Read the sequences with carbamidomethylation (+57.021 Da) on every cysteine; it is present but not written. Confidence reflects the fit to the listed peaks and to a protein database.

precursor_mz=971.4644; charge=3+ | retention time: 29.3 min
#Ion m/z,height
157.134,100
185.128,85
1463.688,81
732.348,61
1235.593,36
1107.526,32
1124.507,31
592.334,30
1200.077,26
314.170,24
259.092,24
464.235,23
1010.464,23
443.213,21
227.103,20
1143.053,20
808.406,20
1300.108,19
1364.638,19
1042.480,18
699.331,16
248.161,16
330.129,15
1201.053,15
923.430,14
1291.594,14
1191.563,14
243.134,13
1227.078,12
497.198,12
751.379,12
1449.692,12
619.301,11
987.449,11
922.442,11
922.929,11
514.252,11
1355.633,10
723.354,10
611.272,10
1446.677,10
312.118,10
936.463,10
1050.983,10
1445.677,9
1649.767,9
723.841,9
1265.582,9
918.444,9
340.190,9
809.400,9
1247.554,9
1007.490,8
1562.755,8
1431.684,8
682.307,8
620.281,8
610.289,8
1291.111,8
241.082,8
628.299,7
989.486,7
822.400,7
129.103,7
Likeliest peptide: ALEEANALQEGHSVPEINSDTDKSETK [99%]
Elemental formula: C120H194N34O50 | Error: +1.1 ppm | Explained intensity: 88% | Observed mass: 2911.371 Da | Order not fixed by the main ion series: A1-L2, Q9-E10, G11-H12, P15-E16, T21-D22, S24-E25, T26-K27
Explained peaks: 248.16: y(2) | 464.24: y(4) | 592.33: y(5) | 808.41: y(7) | 923.43: y(8) | 1010.46: y(9) | 1124.51: y(10) | 619.30: y(11)^2 | 1463.69: y(13) | 732.35: y(13)^2 | 1562.76: y(14) | 1649.77: y(15) | 922.44: y(17)^2 | 1050.98: y(19)^2 | 1107.53: y(20)^2 | 1143.05: y(21)^2 | 1200.08: y(22)^2 | 1235.59: y(23)^2 | 1300.11: y(24)^2 | 1364.64: y(25)^2 | 185.13: b(2) | 314.17: b(3) | 443.21: b(4) | 514.25: b(5) | 628.30: b(6) | 699.33: b(7) | 1449.69: b(14) | 129.10: y(1)-18 | 1445.68: y(13)-18 | 1446.68: y(13)-17 | 723.35: y(13)-18^2 | 723.84: y(13)-17^2 | 1042.48: y(19)-17^2 | 1191.56: y(22)-17^2 | 1227.08: y(23)-17^2 | 1291.11: y(24)-18^2 | 1291.59: y(24)-17^2 | 1355.63: y(25)-18^2 | 610.29: b(6)-18 | 611.27: b(6)-17 | 682.31: b(7)-17 | 1431.68: b(14)-18 | 157.13: a(2) | 227.10: int(PE) | 241.08: int(EE-18) | 243.13: int(LE) | 259.09: int(EE) | 312.12: int(EEA-18) | 330.13: int(EEA) | 340.19: int(PEI)

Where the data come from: The sample: run type: standard. The method of fragmentation was HCD. Source: synthetic peptides.